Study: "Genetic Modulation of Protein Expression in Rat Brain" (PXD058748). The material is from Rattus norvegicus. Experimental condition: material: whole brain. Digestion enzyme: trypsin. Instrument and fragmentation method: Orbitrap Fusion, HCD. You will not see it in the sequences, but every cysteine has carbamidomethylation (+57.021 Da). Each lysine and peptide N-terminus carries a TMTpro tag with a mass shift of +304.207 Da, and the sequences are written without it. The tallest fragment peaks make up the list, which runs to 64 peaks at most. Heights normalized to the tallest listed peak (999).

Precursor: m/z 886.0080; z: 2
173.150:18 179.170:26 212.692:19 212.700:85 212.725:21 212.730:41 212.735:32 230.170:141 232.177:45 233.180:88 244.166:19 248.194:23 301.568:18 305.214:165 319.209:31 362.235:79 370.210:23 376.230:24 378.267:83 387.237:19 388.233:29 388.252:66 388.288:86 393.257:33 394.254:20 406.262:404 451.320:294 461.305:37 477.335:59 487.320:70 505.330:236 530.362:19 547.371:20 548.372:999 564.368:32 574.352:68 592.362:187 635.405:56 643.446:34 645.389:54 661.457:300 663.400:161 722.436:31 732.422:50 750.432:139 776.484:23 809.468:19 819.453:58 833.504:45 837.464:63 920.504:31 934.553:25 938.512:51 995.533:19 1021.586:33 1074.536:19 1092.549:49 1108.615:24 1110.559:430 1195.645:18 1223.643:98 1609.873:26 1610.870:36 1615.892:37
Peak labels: {"y(1)": 451.320, "y(2)": 548.372, "y(3)": 661.457, "y(4)": 776.484, "y(5)": 833.504, "y(6)": 934.553, "y(7)": 1021.586, "y(8)": 1108.615, "b(1)": 406.262, "b(2)": 505.330, "b(3)": 592.362, "b(4)": 663.400, "b(5)": 750.432, "b(6)": 837.464, "b(7)": 938.512, "b(8)": 995.533, "b(9)": 1110.559, "b(10)": 1223.643, "y(2)-H2O": 530.362, "y(3)-H2O": 643.446, "b(2)-H2O": 487.320, "b(3)-H2O": 574.352, "b(4)-H2O": 645.389, "b(5)-H2O": 732.422, "b(6)-H2O": 819.453, "b(7)-H2O": 920.504, "b(9)-H2O": 1092.549, "a(1)": 378.267, "a(2)": 477.335, "a(3)": 564.368, "a(4)": 635.405, "a(5)": 722.436, "a(6)": 809.468, "a(10)": 1195.645, "whole tag": 305.214}
Peptide matches:
1) TVSASSTGDLPK: 0.99
PTMs: only the fixed ones
Elemental formula: C64[13C]14H133N15[15N]4O26
Theoretical neutral mass: 1770.0020 Da
Matched intensity: 79%
Backbone bonds with an ion: 11 of 11
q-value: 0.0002
Protein: non-specific serine/threonine protein kinase (Srpk2, A0A8I6GM61)
Location: 651-662
Neutral mass: 1770.001 Da
Stretches of unproven order: none